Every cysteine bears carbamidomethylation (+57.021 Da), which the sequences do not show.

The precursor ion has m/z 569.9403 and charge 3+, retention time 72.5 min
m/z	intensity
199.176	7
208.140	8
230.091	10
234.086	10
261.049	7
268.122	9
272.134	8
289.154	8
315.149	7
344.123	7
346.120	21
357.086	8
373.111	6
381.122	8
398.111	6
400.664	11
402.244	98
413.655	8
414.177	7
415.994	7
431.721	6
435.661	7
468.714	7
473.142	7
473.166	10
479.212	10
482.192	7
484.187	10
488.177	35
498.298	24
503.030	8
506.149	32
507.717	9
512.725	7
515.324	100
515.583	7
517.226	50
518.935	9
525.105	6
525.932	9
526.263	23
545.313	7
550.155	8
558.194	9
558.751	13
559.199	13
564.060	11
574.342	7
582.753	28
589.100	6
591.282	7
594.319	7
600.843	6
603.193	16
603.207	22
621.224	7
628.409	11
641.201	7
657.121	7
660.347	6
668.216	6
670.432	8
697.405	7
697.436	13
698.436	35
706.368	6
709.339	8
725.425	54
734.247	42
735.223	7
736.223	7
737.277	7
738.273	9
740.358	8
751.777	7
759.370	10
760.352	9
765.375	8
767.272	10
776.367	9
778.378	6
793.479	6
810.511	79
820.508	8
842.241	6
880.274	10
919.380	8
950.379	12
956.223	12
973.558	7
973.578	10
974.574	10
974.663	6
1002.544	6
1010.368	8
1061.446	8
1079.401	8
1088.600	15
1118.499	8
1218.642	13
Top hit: no reliable match

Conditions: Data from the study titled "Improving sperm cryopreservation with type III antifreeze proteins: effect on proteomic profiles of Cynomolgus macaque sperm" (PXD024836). Experimental condition: organism: Macaca fascicularis; material: sperm. Enzyme: trypsin. Mass spectrometer: timsTOF Pro.